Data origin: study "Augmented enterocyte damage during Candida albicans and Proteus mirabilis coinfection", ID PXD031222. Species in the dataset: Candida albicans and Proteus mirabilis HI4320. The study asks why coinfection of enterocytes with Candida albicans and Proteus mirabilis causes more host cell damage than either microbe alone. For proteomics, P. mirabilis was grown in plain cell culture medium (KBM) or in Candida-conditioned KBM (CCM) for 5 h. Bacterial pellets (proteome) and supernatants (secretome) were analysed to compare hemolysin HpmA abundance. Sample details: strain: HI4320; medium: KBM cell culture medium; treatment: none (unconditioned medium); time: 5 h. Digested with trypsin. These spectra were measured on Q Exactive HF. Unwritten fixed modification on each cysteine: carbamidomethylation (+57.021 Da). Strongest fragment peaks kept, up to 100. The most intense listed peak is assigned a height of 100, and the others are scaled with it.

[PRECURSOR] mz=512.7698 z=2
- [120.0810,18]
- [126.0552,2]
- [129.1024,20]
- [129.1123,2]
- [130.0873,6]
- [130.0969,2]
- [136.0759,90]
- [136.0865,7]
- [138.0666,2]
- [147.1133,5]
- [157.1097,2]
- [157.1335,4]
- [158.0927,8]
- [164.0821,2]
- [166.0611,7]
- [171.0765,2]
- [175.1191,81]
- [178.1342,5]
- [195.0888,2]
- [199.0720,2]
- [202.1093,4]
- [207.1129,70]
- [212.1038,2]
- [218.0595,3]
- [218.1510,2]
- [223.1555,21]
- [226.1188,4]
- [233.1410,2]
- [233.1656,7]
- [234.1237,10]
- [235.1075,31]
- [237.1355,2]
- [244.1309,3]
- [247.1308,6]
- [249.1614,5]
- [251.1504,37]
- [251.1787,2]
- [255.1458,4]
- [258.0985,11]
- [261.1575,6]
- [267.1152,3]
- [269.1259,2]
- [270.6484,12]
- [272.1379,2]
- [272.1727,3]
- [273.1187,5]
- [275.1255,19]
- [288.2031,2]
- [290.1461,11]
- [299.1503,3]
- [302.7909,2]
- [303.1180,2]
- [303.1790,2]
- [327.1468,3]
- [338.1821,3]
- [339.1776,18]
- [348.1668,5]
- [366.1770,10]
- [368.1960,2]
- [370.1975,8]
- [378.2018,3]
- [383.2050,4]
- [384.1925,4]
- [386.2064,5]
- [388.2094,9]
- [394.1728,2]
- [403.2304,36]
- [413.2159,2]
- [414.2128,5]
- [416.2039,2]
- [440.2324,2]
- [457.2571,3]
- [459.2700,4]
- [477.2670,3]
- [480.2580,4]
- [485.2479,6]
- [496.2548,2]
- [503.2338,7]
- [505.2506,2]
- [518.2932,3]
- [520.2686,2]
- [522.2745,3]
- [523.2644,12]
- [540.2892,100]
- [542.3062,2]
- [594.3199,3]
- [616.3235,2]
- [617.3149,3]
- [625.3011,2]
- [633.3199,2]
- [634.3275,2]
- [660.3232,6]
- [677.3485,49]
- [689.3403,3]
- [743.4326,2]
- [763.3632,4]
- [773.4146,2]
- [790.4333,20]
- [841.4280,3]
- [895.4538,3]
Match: AYLHHLDR
Reliability: 0.99
Competing matches: nothing close
PTMs: none
Calculated monoisotopic mass: 1023.5250 Da
Precursor mass error: +0.0 ppm
Intensity explained: 73%
Bonds covered: 6 of 7
Organism: Proteus mirabilis
Fragment matches:
ion	m/z
immonium R	129.1123
immonium Y	136.0759
y1-H2O+	157.1097
y1-NH3+	158.0927
y1+	175.1191
a2+	207.1129
internal-LH-CO	223.1555
b4-H2O++	234.1237
b2+	235.1075
internal-HH-CO	247.1308
internal-LH	251.1504
y4++	270.6484
y2-H2O+	272.1379
y2-NH3+	273.1187
internal-HH	275.1255
y2+	290.1461
y5++	339.1776
internal-HLD	366.1770
y3-NH3+	386.2064
internal-LHH	388.2094
y3+	403.2304
internal-YLH	414.2128
a4+	457.2571
b4+	485.2479
internal-HHLD	503.2338
y4-H2O+	522.2745
y4-NH3+	523.2644
y4+	540.2892
y5-NH3+	660.3232
y5+	677.3485
y6+	790.4333